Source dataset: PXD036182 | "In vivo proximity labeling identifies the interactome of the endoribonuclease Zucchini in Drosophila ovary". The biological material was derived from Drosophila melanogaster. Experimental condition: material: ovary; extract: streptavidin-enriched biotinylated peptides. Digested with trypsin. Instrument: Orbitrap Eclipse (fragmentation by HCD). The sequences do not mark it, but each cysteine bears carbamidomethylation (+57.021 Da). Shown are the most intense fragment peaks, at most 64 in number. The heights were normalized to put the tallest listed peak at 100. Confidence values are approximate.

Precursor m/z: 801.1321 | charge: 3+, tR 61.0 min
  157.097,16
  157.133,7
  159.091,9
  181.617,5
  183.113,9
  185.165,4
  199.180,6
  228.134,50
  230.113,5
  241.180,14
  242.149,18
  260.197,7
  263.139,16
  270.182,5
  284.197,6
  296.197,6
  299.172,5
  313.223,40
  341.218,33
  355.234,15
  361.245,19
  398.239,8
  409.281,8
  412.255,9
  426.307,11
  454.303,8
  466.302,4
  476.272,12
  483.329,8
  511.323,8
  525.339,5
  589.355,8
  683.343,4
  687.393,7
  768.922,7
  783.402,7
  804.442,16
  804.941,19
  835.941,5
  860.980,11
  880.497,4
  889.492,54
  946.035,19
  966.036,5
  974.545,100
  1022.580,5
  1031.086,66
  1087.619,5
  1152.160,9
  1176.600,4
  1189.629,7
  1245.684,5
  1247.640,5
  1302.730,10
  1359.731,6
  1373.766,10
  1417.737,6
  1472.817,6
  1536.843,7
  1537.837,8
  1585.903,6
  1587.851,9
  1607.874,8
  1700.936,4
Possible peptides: {"VGAILGLGIAYAGSNRSIVIDTLK": 0.99}
Modified residues: none; Share of listed intensity explained: 74%; Cleavages seen: 15 of 23; Protein: 26S proteasome non-ATPase regulatory subunit 2 (Rpn1, Q9VW54); Neutral mass: 2400.374 Da
Interpreted peaks:
b2	157.097
b3	228.134
int. GAI	242.149
y2	260.197
int. ILG	284.197
a4	313.223
b4	341.218
int. GAIL	355.234
y3	361.245
a5	426.307
b5	454.303
y4	476.272
a6	483.329
b6	511.323
y5	589.355
y13²⁺	687.393
y14²⁺	768.922
y15²⁺	804.442
y15²⁺ iso1	804.941
y16²⁺	860.980
y17²⁺	889.492
y18²⁺	946.035
y19-NH3²⁺	966.036
y19²⁺	974.545
y20-NH3²⁺	1022.580
y20²⁺	1031.086
y12	1302.730
y13	1373.766
y14	1536.843
y14 iso1	1537.837
y15	1607.874